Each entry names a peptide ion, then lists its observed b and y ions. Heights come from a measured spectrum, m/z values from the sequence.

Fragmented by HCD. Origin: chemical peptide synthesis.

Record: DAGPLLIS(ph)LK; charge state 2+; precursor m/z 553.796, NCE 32
147.113[529] [y1],
187.071[999] [b2],
244.093[400] [b3],
260.197[330] [y2],
341.146[150] [b4],
427.195[490] [y3],
432.254[679] [y7^2+],
460.764[120] [y8^2+],
540.279[230] [y4],
567.314[120] [b6],
653.363[919] [y5],
863.500[500] [y7],
920.522[559] [y8]

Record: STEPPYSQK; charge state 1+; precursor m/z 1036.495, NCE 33
147.113[10] [y1],
275.171[20] [y2],
318.130[10] [b3],
362.203[100] [y3],
415.182[20] [b4],
512.235[20] [b5],
525.267[20] [y4],
622.320[140] [y5],
675.298[20] [b6],
719.372[999] [y6],
762.330[50] [b7],
848.415[40] [y7],
890.389[20] [b8]

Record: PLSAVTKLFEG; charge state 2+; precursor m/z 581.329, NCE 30
205.082[90] [y2],
211.144[999] [b2],
298.176[380] [b3],
352.150[100] [y3],
369.213[240] [b4],
405.758[30] [b8^2+],
465.234[20] [y4],
468.282[170] [b5],
479.292[50] [b9^2+],
543.813[60] [b10^2+],
569.329[70] [b6],
593.329[180] [y5],
694.377[400] [y6],
697.424[70] [b7],
793.445[240] [y7],
810.508[90] [b8],
864.483[200] [y8],
951.515[879] [y9],
957.577[70] [b9],
1064.599[190] [y10]

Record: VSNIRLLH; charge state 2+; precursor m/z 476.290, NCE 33
156.077[999] [y1],
187.108[80] [b2],
269.161[70] [y2],
285.672[10] [b5^2+],
301.151[20] [b3],
382.245[30] [y3],
383.240[70] [y6^2+],
426.756[250] [y7^2+],
538.346[90] [y4],
570.336[110] [b5],
651.430[80] [y5],
683.420[150] [b6],
765.473[270] [y6],
796.504[310] [b7],
852.505[579] [y7]